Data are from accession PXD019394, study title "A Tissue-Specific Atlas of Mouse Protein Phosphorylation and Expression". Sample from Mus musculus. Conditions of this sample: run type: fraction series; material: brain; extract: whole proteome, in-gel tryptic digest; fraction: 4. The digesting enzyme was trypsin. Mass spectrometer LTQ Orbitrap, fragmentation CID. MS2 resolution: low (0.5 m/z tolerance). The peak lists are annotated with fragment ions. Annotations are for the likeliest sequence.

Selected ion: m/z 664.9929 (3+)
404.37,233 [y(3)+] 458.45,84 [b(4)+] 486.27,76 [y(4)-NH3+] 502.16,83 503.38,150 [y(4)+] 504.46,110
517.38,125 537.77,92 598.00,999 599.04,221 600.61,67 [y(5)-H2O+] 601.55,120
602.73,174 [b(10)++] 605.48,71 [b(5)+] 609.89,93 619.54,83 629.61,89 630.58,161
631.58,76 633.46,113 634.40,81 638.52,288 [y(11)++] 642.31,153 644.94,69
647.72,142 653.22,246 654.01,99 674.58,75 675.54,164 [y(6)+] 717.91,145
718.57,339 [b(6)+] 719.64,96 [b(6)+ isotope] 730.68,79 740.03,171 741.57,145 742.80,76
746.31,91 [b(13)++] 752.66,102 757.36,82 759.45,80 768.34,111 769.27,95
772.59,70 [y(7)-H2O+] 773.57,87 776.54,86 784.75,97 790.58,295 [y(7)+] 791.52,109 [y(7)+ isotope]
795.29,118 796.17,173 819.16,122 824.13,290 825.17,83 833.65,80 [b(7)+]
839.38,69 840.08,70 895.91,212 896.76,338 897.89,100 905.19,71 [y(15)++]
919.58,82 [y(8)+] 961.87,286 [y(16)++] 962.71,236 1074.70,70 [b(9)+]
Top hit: ALLC(cam)FLDQLEDGDVQTR
Confidence: 0.99
Mods: carbamidomethylation on C4 | Calculated mass: 1991.9622 Da | Error: -2.7 ppm | Share of listed intensity explained: 31% | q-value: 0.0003 | Observed mass: 1991.957 Da | Stretches of unproven order: L3-C4, Q8-L9, G12-D13, Q15-R17